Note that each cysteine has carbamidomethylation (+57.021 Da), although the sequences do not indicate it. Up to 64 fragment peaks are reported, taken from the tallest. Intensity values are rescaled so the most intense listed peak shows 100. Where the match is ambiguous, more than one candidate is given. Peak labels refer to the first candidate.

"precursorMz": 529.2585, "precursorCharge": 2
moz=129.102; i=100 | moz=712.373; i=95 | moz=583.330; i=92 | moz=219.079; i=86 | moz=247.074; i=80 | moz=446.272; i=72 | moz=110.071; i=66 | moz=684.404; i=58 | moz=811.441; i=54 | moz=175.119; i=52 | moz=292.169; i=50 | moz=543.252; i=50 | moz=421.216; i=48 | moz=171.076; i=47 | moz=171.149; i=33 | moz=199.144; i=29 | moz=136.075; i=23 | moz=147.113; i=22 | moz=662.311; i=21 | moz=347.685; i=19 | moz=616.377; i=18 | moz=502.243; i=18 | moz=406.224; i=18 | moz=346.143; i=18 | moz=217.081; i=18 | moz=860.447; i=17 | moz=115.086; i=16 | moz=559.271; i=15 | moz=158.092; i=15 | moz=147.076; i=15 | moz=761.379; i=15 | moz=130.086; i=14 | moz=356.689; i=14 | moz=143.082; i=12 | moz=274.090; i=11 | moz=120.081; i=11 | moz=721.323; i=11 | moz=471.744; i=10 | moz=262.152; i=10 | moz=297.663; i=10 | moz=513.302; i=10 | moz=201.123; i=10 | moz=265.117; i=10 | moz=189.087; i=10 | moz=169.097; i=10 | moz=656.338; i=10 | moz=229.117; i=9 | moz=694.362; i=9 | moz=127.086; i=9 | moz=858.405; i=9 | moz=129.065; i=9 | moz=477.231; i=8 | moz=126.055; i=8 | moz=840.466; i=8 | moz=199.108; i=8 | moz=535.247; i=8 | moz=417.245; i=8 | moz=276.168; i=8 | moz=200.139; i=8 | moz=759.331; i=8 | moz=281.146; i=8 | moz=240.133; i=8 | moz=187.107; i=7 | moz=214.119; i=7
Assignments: y(6) = 712.37 | y(5) = 583.33 | a(2) = 219.08 | b(2) = 247.07 | y(4) = 446.27 | imm H = 110.07 | y(7) = 811.44 | y(1) = 175.12 | y(5) 2+ = 292.17 | y(6)-H2O 2+ = 347.69 | y(7) 2+ = 406.22 | b(3) = 346.14 | y(1)-NH3 = 158.09 | y(6) 2+ = 356.69 | y(8) 2+ = 471.74 | int. VE-CO = 201.12 | int. VE = 229.12 | y(6)-H2O = 694.36 | y(2) = 276.17
First choice: DMVEHGITR [0.99]
Modifications: none
Theoretical neutral mass: 1056.5022 Da
Precursor error: +0.2 ppm
Explained intensity: 49%
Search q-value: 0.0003
Organism: Bos taurus
Precursor neutral mass: 1056.502 Da
Termini: one end was not made by the enzyme
Residues the ladder does not order: G6-I7

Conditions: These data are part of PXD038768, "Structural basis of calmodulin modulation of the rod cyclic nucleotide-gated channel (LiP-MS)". This one is from Bos taurus. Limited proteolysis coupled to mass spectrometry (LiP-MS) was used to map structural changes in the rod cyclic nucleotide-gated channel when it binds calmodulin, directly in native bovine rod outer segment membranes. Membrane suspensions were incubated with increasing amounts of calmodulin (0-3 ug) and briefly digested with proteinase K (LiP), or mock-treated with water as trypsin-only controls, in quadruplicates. Sample conditions: material: rod outer segment membranes. The enzyme used for digestion was trypsin. Spectra were acquired by HCD fragmentation; the instrument was Orbitrap Exploris 480.